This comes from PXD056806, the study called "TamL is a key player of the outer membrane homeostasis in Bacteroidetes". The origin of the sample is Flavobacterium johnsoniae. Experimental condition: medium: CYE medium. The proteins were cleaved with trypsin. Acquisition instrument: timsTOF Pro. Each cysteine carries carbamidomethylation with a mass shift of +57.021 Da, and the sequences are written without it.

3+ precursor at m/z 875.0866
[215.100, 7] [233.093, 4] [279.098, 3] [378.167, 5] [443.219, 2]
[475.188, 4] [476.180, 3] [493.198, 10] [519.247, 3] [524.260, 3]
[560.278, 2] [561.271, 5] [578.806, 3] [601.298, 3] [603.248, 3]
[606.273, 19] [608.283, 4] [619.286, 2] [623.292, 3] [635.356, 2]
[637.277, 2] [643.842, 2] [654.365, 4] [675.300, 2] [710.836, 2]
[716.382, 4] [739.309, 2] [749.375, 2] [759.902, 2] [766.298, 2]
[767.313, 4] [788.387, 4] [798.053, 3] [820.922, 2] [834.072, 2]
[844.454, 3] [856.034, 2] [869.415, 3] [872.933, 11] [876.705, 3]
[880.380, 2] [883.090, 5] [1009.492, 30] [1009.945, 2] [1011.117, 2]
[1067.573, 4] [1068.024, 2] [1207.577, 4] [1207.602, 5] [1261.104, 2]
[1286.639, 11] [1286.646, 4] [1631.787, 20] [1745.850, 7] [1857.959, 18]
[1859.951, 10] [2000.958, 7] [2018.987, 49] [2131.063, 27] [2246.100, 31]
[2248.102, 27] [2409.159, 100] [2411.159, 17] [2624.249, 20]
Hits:
1. DVYDLCILDVMMPYKDGYTLAK	fairly confident
Modifications: only the fixed ones
Monoisotopic mass: 2622.2420 Da
Error: -1.5 ppm
Bond coverage: 8 of 21
Neutral mass: 2622.238 Da
Order not fixed by the main ion series: D1-V2, D9-M11, M12-K22
Annotation:
[215.100, 7][b2] [233.093, 4][?] [279.098, 3][internal YD] [378.167, 5][b3] [443.219, 2][?]
[475.188, 4][b4-H2O] [476.180, 3][?] [493.198, 10][b4] [519.247, 3][?] [524.260, 3][?]
[560.278, 2][?] [561.271, 5][internal PYKDG] [578.806, 3][?] [601.298, 3][?] [603.248, 3][?]
[606.273, 19][b5] [608.283, 4][?] [619.286, 2][?] [623.292, 3][?] [635.356, 2][?]
[637.277, 2][?] [643.842, 2][?] [654.365, 4][?] [675.300, 2][?] [710.836, 2][?]
[716.382, 4][?] [739.309, 2][?] [749.375, 2][y7-H2O] [759.902, 2][?] [766.298, 2][b6]
[767.313, 4][?] [788.387, 4][?] [798.053, 3][?] [820.922, 2][?] [834.072, 2][?]
[844.454, 3][?] [856.034, 2][?] [869.415, 3][parent-NH3+++] [872.933, 11][y15++] [876.705, 3][?]
[880.380, 2][?] [883.090, 5][?] [1009.492, 30][y17++] [1009.945, 2][?] [1011.117, 2][?]
[1067.573, 4][?] [1068.024, 2][?] [1207.577, 4][?] [1207.602, 5][?] [1261.104, 2][?]
[1286.639, 11][?] [1286.646, 4][y11] [1631.787, 20][y14] [1745.850, 7][?] [1857.959, 18][y16]
[1859.951, 10][?] [2000.958, 7][y17-NH3] [2018.987, 49][?] [2131.063, 27][y18] [2246.100, 31][y19]
[2248.102, 27][?] [2409.159, 100][y20] [2411.159, 17][?] [2624.249, 20][?]